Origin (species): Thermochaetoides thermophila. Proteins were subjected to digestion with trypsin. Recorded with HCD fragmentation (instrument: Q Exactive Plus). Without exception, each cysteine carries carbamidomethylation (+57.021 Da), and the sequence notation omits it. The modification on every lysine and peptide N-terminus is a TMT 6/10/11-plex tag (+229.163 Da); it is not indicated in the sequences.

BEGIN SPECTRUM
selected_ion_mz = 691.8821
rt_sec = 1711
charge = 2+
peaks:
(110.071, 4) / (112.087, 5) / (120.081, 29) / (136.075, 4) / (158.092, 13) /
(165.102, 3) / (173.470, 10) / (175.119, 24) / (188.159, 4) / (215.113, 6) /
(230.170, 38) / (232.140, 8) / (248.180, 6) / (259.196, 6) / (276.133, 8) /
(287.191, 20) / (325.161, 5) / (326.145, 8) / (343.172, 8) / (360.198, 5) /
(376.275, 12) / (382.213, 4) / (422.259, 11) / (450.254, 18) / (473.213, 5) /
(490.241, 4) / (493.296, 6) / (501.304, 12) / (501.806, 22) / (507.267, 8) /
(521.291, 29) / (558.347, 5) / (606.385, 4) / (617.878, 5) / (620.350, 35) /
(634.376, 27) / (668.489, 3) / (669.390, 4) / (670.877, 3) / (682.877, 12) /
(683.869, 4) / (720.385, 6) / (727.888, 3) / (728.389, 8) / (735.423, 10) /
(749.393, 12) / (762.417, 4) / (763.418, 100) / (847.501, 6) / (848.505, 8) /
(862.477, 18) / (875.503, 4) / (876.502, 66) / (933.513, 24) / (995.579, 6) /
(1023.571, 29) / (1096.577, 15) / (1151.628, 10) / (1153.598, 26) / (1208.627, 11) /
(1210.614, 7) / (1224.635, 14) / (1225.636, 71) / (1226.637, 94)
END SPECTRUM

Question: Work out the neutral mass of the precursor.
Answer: Neutral mass: 1381.750 Da; formula: (m/z − 1.00728) × 2.

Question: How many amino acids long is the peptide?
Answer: Number of residues: 10.

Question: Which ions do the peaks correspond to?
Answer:
| m/z | ion |
|---|---|
| 112.087 | immonium R-NH3 |
| 120.081 | immonium F |
| 136.075 | immonium Y |
| 158.092 | y1-NH3 |
| 175.119 | y1 |
| 215.113 | y2-NH3 |
| 230.170 | tag ion |
| 232.140 | y2 |
| 259.196 | a1 |
| 276.133 | internal FQ |
| 287.191 | b1 |
| 343.172 | y3-NH3 |
| 360.198 | y3 |
| 422.259 | a2 |
| 450.254 | b2 |
| 490.241 | y4-NH3 |
| 493.296 | a3 |
| 507.267 | y4 |
| 521.291 | b3 |
| 620.350 | y5 |
| 634.376 | b4 |
| 682.877 | prec-H2O 2+ |
| 735.423 | a5 |
| 749.393 | y6 |
| 763.418 | b5 |
| 848.505 | a6 |
| 862.477 | y7 |
| 876.502 | b6 |
| 933.513 | y8 |
| 995.579 | a7 |
| 1023.571 | b7 |
| 1096.577 | y9 |
| 1151.628 | b8 |

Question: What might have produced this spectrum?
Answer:
#1 GYALELFQGR - 99%